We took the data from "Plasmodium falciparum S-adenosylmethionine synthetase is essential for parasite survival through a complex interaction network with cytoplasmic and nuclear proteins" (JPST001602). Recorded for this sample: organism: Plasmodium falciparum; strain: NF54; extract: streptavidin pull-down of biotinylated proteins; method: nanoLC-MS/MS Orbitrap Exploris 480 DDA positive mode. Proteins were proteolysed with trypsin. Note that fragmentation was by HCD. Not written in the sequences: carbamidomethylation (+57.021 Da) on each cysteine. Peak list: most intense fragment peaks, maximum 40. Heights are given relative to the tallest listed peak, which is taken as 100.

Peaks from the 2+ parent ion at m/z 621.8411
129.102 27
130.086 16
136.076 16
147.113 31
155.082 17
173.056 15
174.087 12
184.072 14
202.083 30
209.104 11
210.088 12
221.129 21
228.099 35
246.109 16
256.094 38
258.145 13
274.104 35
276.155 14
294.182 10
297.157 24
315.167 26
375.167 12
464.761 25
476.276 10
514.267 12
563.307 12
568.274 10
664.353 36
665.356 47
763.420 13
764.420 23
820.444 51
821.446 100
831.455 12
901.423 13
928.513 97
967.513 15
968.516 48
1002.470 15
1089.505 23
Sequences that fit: {"NSIPGGENITLK": 0.90}
Elemental formula: C53H91N15O19; Precursor mass error: +4.9 ppm; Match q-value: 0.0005; Order taken from the database: N1-S2, G5-L11
Peak assignments:
928.513: y9
147.113: y1
202.083: b2
129.102: y1-18
315.167: b3
464.761: y9^2+
297.157: b3-18
130.086: y1-17
184.072: b2-18
174.087: a2
831.455: y8
568.274: internal PGGENI
Apparently also in the isolation window: GPSTCNLGYFK, charge 2, m/z 622.30; its peaks: b2 155.082, y2 294.182, y4 514.267, y7 901.423, y8 1002.470, y9 1089.505